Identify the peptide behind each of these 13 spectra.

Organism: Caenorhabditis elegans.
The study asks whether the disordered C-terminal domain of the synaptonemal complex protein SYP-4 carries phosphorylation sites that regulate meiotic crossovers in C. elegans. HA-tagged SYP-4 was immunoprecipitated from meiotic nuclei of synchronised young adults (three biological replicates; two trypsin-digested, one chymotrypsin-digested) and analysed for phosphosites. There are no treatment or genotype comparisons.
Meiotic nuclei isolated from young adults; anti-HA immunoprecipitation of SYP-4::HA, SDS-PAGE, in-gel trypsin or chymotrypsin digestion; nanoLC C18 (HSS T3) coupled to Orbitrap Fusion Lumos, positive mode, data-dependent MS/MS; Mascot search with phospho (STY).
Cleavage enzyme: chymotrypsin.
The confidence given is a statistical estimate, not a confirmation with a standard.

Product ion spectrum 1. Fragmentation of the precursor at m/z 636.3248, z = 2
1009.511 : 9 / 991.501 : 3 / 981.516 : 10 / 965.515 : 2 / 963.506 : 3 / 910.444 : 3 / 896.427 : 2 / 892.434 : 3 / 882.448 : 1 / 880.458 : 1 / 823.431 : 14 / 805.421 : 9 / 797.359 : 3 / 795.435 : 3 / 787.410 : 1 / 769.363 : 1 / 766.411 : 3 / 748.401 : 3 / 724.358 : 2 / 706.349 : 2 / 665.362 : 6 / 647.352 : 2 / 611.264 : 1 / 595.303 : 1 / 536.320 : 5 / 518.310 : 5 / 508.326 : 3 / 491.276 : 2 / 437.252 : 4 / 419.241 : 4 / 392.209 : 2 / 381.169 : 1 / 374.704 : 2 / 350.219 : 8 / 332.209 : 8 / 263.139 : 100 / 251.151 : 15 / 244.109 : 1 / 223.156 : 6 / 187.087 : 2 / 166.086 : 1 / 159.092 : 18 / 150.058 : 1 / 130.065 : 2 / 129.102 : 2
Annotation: 166.086 = y1 | 263.139 = y2 | 251.151 = b2 | 350.219 = b3 | 437.252 = b4 | 536.320 = b5 | 665.362 = b6 | 766.411 = b7 | 823.431 = b8 | 1009.511 = b9 | 332.209 = b3-H2O | 419.241 = b4-H2O | 518.310 = b5-H2O | 647.352 = b6-H2O | 748.401 = b7-H2O | 374.704 = b7-H2O^2 | 805.421 = b8-H2O | 991.501 = b9-H2O | 223.156 = a2 | 508.326 = a5 | 795.435 = a8 | 981.516 = a9 | 244.109 = int(GW) | 159.092 = imm W
First choice: HLVSVETGWPF
Match confidence: 99%
Modified residues: none; Cleavages seen: 9 of 10

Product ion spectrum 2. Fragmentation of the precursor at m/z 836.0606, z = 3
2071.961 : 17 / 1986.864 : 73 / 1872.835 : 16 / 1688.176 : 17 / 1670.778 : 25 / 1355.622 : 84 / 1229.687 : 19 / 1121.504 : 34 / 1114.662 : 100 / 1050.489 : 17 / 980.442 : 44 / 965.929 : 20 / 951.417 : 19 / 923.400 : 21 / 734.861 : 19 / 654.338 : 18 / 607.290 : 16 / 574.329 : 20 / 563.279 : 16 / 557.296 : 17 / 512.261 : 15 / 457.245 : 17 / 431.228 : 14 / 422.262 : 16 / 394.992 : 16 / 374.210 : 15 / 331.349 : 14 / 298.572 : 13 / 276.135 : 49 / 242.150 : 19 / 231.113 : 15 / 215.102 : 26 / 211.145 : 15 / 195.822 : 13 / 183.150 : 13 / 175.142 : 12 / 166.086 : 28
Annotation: 166.086 = y1 | 1121.504 = b10 | 1355.622 = b12 | 734.861 = b13^2 | 1670.778 = b15 | 1872.835 = b17 | 1986.864 = b19 | 1050.489 = b20^2 | 276.135 = y2-H2O
First choice: AVTC[+57.0215]EDAARFPHISDSDGGLIQF
Match confidence: 90%
Modified residues: carbamidomethylation on C4; Cleavages seen: 8 of 22

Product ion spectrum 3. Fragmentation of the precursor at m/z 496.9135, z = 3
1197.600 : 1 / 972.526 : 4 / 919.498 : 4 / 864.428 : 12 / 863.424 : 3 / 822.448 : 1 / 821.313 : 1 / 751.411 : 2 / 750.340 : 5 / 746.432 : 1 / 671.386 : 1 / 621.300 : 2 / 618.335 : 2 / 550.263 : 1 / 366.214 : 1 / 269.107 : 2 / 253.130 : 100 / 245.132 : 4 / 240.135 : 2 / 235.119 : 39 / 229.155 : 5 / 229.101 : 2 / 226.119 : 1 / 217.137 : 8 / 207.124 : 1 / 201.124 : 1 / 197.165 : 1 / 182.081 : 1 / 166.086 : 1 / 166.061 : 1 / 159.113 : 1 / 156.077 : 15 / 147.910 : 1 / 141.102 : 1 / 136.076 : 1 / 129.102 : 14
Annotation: 618.335 = y4 | 746.432 = y5 | 972.526 = y7 | 1197.600 = y9-H2O
First choice: C[+57.0215]IENPEKEKRW
Match confidence: 90%
Modified residues: carbamidomethylation on C1; Cleavages seen: 3 of 10

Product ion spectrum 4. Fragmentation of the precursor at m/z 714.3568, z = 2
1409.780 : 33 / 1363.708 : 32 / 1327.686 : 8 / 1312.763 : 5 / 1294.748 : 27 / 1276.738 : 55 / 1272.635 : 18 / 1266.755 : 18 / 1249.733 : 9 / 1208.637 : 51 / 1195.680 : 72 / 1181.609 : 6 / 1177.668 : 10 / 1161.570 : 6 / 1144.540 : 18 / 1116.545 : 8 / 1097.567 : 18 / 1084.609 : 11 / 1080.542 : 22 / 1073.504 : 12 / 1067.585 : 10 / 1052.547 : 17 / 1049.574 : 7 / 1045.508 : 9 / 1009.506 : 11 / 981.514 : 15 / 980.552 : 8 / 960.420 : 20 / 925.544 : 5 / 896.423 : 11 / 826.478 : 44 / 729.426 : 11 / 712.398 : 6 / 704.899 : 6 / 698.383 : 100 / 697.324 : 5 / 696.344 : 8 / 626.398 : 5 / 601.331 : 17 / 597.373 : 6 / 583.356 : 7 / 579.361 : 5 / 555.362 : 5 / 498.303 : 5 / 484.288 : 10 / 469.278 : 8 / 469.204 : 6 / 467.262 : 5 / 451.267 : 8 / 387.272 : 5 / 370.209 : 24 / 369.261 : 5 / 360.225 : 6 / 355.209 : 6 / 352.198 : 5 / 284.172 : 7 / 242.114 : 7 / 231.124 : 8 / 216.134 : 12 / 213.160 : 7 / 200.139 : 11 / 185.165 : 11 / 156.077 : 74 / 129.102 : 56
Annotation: 156.077 = y1 | 284.172 = y2 | 355.209 = y3 | 1181.609 = y12 | 960.420 = b10 | 1073.504 = b11 | 1144.540 = b12 | 1272.635 = b13 | 451.267 = y4-NH3 | 896.423 = b10-CH4SO | 1009.506 = b11-CH4SO | 1080.542 = b12-CH4SO | 1208.637 = b13-CH4SO | 1045.508 = a11 | 1116.545 = a12
First choice: M[+15.9949]VGRDAEAGGIAKH
Match confidence: 90%
Modified residues: oxidation on M1; Cleavages seen: 5 of 13

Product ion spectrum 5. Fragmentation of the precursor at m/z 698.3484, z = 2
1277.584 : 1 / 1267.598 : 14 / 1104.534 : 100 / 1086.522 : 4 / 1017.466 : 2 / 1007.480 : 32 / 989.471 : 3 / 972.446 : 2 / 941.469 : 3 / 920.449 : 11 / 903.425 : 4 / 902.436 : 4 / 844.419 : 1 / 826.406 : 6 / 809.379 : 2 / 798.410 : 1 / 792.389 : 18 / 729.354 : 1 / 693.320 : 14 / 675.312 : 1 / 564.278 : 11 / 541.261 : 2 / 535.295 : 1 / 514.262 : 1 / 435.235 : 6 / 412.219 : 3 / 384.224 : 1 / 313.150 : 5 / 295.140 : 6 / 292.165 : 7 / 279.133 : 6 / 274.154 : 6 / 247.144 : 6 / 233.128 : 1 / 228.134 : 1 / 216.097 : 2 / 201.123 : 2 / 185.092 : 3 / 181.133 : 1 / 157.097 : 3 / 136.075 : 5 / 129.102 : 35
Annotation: 279.133 = y2 | 435.235 = y3 | 564.278 = y4 | 693.320 = y5 | 792.389 = y6 | 920.449 = y7 | 1007.480 = y8 | 1104.534 = y9 | 1267.598 = y10 | 292.165 = b2 | 675.312 = y5-H2O | 902.436 = y7-H2O | 903.425 = y7-NH3 | 989.471 = y8-H2O | 1086.522 = y9-H2O | 274.154 = b2-H2O | 157.097 = int(PS-CO) | 185.092 = int(PS) | 216.097 = int(SQ) | 228.134 = int(QV) | 295.140 = int(PSQ-H2O) | 313.150 = int(PSQ) | 412.219 = int(PSQV) | 514.262 = int(VEER) | 541.261 = int(PSQVE) | 136.075 = imm Y
First choice: KYPSQVEERPY
Match confidence: 99%
Modified residues: none; Cleavages seen: 9 of 10

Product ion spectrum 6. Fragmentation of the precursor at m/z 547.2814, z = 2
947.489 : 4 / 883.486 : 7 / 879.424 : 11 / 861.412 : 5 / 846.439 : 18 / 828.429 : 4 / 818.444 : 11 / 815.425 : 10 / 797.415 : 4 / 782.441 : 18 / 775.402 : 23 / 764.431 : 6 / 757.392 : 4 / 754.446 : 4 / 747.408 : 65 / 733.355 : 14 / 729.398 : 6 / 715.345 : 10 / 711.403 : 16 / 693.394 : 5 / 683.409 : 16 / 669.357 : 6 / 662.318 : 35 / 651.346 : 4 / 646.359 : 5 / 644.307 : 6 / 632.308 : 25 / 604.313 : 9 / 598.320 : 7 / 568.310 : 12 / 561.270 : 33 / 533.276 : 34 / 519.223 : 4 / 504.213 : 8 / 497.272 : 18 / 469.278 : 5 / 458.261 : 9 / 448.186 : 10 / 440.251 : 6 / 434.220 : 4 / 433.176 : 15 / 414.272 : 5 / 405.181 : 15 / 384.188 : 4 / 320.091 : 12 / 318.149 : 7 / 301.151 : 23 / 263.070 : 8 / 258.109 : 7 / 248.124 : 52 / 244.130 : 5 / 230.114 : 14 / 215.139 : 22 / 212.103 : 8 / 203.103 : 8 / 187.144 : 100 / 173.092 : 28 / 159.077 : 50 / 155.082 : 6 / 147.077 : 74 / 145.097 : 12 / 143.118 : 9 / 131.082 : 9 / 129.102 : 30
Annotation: 147.077 = y2 | 248.124 = y3 | 879.424 = y9 | 215.139 = b2 | 458.261 = b4 | 662.318 = b6 | 775.402 = b7 | 846.439 = b8 | 947.489 = b9 | 230.114 = y3-H2O | 301.151 = y4-H2O | 815.425 = y9-CH4SO | 861.412 = y9-H2O | 440.251 = b4-H2O | 598.320 = b6-CH4SO | 644.307 = b6-H2O | 711.403 = b7-CH4SO | 757.392 = b7-H2O | 782.441 = b8-CH4SO | 828.429 = b8-H2O | 883.486 = b9-CH4SO | 187.144 = a2 | 747.408 = a7 | 818.444 = a8 | 131.082 = int(TG-CO) | 145.097 = int(AT-CO) | 155.082 = int(AT-H2O) | 159.077 = int(TG) | 173.092 = int(AT) | 244.130 = int(KD) | 263.070 = int(DM[+15.9949]) | 318.149 = int(M[+15.9949]GI) | 320.091 = int(DM[+15.9949]G) | 433.176 = int(DM[+15.9949]GI) | 448.186 = int(KDM[+15.9949]G)
First choice: TLKDM[+15.9949]GIATGA
Match confidence: 90%
Modified residues: oxidation on M5; Cleavages seen: 6 of 10

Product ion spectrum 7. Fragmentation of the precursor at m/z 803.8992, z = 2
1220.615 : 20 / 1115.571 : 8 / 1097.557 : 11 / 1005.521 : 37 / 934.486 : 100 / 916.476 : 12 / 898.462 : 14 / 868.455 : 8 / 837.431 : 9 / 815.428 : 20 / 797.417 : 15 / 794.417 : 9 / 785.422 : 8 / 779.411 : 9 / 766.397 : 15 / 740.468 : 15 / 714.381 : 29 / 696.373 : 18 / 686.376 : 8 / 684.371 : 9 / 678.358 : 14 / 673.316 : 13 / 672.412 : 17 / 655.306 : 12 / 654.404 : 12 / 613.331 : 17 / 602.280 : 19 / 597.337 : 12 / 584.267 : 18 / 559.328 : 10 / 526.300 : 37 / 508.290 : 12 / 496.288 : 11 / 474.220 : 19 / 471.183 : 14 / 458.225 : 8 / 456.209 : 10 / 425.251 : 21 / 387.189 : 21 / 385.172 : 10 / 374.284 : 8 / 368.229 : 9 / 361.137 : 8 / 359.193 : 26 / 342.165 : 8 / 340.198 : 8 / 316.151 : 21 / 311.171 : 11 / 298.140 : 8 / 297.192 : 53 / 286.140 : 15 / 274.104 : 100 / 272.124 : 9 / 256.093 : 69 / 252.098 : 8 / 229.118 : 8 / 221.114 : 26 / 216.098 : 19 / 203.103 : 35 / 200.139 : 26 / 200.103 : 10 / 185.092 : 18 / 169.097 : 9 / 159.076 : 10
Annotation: 221.114 = y2 | 766.397 = y8 | 837.431 = y9 | 934.486 = y10 | 1005.521 = y11 | 1220.615 = y13 | 159.076 = b2 | 274.104 = b3 | 387.189 = b4 | 474.220 = b5 | 602.280 = b6 | 673.316 = b7 | 1097.557 = b12 | 203.103 = y2-H2O | 916.476 = y10-H2O | 1115.571 = y12-H2O | 256.093 = b3-H2O | 456.209 = b5-H2O | 584.267 = b6-H2O | 655.306 = b7-H2O | 359.193 = a4 | 169.097 = int(AP) | 200.103 = int(QA) | 200.139 = int(AK) | 216.098 = int(SQ) | 229.118 = int(DL) | 297.192 = int(PAK) | 298.140 = int(SDL-H2O) | 316.151 = int(SDL) | 368.229 = int(APAK) | 425.251 = int(PAKGA) | 526.300 = int(PAKGAT)
First choice: ASDLSQAPAKGATSTTT
Match confidence: 99%
Modified residues: none; Cleavages seen: 10 of 16

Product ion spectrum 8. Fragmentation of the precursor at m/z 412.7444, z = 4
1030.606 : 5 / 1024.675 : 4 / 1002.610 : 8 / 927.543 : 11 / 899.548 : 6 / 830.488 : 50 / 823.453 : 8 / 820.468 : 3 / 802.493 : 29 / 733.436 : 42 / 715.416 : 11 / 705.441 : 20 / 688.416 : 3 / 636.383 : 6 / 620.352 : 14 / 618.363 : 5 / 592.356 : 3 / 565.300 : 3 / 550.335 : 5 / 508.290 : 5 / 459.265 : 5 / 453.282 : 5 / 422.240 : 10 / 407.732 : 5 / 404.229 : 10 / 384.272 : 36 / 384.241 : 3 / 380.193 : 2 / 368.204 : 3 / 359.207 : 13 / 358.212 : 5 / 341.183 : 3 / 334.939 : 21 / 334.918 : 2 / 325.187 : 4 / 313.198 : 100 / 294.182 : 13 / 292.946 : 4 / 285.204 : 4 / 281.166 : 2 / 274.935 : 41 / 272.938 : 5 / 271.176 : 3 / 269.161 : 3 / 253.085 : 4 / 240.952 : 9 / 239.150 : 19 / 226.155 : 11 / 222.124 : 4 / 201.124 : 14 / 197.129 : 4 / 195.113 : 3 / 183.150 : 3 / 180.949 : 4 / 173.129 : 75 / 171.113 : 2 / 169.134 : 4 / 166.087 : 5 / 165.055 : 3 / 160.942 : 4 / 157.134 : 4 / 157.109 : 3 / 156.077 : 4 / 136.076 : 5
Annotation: 166.087 = y1 | 294.182 = y2 | 422.240 = y3 | 618.363 = y5 | 715.416 = y6 | 358.212 = y6^2 | 201.124 = b2 | 820.468 = b7 | 1030.606 = b9 | 404.229 = y3-H2O | 733.436 = b13-NH3^2 | 173.129 = a2 | 1002.610 = a9 | 325.187 = int(PVQ) | 380.193 = int(EHI) | 453.282 = int(PVQK) | 508.290 = int(KEHI) | 550.335 = int(PPVQK) | 620.352 = int(PKKEH)
First choice: SLPKKEHIPPVQKF
Match confidence: 99%
Modified residues: none; Cleavages seen: 7 of 13

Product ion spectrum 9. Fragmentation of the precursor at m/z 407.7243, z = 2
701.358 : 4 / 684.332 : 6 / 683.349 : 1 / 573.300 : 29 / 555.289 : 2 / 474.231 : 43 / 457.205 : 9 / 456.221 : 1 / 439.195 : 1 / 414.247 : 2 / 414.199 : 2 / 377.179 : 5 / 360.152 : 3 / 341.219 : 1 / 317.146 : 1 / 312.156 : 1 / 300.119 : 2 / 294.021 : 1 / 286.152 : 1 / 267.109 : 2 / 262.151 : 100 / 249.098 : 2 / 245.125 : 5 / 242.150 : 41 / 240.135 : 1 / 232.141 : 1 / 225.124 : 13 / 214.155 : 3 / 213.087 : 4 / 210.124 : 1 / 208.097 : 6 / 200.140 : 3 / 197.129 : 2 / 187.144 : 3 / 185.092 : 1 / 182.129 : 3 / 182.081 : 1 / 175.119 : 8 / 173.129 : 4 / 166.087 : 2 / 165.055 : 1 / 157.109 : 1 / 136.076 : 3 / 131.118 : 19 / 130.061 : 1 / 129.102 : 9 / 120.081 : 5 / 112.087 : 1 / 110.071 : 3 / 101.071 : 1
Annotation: 175.119 = y1 | 262.151 = y2 | 377.179 = y3 | 474.231 = y4 | 573.300 = y5 | 701.358 = y6 | 242.150 = b2 | 341.219 = b3 | 157.109 = y1-H2O | 245.125 = y2-NH3 | 360.152 = y3-NH3 | 456.221 = y4-H2O | 457.205 = y4-NH3 | 555.289 = y5-H2O | 683.349 = y6-H2O | 684.332 = y6-NH3 | 225.124 = b2-NH3 | 214.155 = a2 | 185.092 = int(PD-CO) | 197.129 = int(VP) | 213.087 = int(PD) | 300.119 = int(PDS) | 312.156 = int(VPD) | 101.071 = imm Q | 112.087 = imm R-NH3
First choice: LQVPDSR
Match confidence: 99%
Modified residues: none; Cleavages seen: 6 of 6

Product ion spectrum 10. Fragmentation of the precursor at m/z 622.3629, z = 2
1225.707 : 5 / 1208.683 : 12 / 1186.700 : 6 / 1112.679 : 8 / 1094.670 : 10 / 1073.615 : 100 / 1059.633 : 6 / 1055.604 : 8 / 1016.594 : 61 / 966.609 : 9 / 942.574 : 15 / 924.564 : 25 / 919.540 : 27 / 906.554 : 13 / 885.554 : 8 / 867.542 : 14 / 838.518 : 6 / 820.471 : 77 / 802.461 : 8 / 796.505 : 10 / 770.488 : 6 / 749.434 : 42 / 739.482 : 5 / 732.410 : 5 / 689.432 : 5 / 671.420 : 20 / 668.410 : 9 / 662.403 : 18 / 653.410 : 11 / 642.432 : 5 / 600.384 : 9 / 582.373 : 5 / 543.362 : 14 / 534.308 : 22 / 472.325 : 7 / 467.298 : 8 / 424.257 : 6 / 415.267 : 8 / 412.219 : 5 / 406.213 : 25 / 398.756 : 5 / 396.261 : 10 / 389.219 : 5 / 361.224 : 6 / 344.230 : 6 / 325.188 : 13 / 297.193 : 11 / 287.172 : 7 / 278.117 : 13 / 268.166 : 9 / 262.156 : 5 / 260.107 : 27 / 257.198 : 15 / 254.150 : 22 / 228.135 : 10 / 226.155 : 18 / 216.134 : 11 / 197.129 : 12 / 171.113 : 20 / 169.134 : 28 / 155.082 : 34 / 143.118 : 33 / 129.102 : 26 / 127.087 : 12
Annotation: 278.117 = y2 | 406.213 = y3 | 534.308 = y4 | 662.403 = y5 | 749.434 = y6 | 820.471 = y7 | 919.540 = y8 | 1016.594 = y9 | 1073.615 = y10 | 1186.700 = y11 | 171.113 = b2 | 228.135 = b3 | 325.188 = b4 | 424.257 = b5 | 838.518 = b9 | 966.609 = b10 | 1094.670 = b11 | 260.107 = y2-H2O | 732.410 = y6-NH3 | 802.461 = y7-H2O | 1055.604 = y10-H2O | 143.118 = a2 | 297.193 = a4 | 396.261 = a5 | 127.087 = int(GP-CO) | 155.082 = int(GP) | 169.134 = int(PV-CO) | 197.129 = int(PV) | 216.134 = int(SK) | 254.150 = int(GPV) | 257.198 = int(KK) | 268.166 = int(LGP) | 287.172 = int(ASK) | 344.230 = int(SKK) | 415.267 = int(ASKK) | 472.325 = int(SKKK)
First choice: GLGPVASKKKQM
Match confidence: 99%
Modified residues: none; Cleavages seen: 11 of 11

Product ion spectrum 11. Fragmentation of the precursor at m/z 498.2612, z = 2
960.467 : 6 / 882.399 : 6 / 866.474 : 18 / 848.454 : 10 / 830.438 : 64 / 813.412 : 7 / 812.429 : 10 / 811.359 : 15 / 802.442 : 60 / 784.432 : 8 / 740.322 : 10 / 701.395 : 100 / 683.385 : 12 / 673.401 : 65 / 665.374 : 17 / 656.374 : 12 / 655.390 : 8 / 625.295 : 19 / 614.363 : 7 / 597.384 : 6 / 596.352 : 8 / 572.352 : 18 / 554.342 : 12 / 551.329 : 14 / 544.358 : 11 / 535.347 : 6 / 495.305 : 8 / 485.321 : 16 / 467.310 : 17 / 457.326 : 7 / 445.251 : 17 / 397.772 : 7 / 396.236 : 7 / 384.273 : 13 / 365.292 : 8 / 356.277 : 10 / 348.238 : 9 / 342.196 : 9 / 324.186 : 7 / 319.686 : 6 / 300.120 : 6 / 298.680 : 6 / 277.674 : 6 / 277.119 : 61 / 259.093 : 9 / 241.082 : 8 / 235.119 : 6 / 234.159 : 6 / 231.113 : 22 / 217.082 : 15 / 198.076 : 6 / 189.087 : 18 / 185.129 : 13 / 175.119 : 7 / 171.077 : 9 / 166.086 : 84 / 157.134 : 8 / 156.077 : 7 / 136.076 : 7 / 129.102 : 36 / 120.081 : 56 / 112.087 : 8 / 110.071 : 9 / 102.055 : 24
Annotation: 166.086 = y1 | 384.273 = b3 | 485.321 = b4 | 572.352 = b5 | 701.395 = b6 | 830.438 = b7 | 277.119 = y2-H2O | 467.310 = b4-H2O | 234.159 = b4-H2O^2 | 554.342 = b5-H2O | 277.674 = b5-H2O^2 | 683.385 = b6-H2O | 342.196 = b6-H2O^2 | 812.429 = b7-H2O | 813.412 = b7-NH3 | 356.277 = a3 | 457.326 = a4 | 544.358 = a5 | 673.401 = a6 | 802.442 = a7 | 171.077 = int(TS-H2O) | 189.087 = int(TS) | 217.082 = int(SE) | 241.082 = int(EE-H2O) | 259.093 = int(EE) | 102.055 = imm E | 112.087 = imm R-NH3 | 120.081 = imm F
First choice: RKVTSEEF
Match confidence: 99%
Modified residues: none; Cleavages seen: 5 of 7

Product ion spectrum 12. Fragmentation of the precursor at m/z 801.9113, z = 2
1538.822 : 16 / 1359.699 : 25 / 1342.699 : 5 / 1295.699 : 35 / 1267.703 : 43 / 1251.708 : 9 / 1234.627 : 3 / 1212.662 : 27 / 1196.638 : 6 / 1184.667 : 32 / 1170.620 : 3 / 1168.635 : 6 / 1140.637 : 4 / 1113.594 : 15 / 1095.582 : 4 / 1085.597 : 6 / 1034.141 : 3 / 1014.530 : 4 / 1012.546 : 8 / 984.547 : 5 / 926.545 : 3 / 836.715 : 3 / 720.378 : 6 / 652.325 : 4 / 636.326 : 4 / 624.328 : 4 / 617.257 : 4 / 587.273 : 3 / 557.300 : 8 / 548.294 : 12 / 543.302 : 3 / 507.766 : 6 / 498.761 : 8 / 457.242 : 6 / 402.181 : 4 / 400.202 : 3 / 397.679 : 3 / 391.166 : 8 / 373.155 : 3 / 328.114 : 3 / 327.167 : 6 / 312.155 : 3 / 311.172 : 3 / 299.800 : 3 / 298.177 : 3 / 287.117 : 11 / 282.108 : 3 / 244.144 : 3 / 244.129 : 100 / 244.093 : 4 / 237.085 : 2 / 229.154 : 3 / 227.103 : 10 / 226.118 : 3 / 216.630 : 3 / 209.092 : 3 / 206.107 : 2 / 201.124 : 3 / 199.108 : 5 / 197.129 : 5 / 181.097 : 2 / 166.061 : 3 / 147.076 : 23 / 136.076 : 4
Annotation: 147.076 = y1 | 244.129 = y2 | 391.166 = y3 | 197.129 = b2 | 298.177 = b3 | 1012.546 = b10 | 1113.594 = b11 | 557.300 = b11^2 | 1212.662 = b12 | 1359.699 = b13 | 226.118 = y2-H2O | 227.103 = y2-NH3 | 327.167 = y3-CH4SO | 373.155 = y3-H2O | 1170.620 = y11-CH4SO | 1342.699 = y13-CH4SO | 1095.582 = b11-H2O | 548.294 = b11-H2O^2 | 1295.699 = b13-CH4SO | 984.547 = a10 | 1085.597 = a11 | 1184.667 = a12 | 181.097 = int(PT-H2O) | 199.108 = int(PT) | 201.124 = int(TV)
First choice: VPTAGSRLTETVM[+15.9949]PQ
Match confidence: 99%
Modified residues: oxidation on M13; Cleavages seen: 7 of 14

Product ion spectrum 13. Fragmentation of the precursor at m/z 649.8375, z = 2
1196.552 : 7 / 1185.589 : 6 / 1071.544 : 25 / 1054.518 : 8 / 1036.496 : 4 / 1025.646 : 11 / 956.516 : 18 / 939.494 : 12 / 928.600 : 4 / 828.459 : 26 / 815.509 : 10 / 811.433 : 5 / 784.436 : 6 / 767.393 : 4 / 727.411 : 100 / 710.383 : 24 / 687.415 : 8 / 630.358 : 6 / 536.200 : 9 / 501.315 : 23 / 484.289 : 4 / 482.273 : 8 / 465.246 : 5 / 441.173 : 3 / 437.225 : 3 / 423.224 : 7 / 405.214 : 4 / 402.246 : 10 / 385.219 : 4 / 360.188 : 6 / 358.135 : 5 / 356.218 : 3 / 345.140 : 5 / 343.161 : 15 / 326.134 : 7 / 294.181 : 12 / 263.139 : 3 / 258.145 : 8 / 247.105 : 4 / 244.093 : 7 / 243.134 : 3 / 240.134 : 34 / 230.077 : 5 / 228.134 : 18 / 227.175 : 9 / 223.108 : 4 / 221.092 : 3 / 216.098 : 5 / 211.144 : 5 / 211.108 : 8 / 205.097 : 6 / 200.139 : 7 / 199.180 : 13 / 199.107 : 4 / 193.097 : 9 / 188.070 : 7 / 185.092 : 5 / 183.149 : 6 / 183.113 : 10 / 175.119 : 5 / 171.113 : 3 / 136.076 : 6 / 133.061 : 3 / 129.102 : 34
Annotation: 133.061 = y1 | 402.246 = y3 | 501.315 = y4 | 630.358 = y5 | 727.411 = y6 | 828.459 = y7 | 956.516 = y8 | 1071.544 = y9 | 1185.589 = y10 | 228.134 = b2 | 343.161 = b3 | 385.219 = y3-NH3 | 484.289 = y4-NH3 | 710.383 = y6-NH3 | 811.433 = y7-NH3 | 939.494 = y8-NH3 | 1054.518 = y9-NH3 | 211.108 = b2-NH3 | 326.134 = b3-NH3 | 200.139 = a2 | 171.113 = int(TP-CO) | 199.107 = int(TP) | 216.098 = int(DQ-CO) | 230.077 = int(ND) | 244.093 = int(DQ) | 345.140 = int(DQT) | 358.135 = int(NDQ) | 482.273 = int(PEVR)
First choice: LNDQTPEVRLN
Match confidence: 99%
Modified residues: none; Cleavages seen: 9 of 10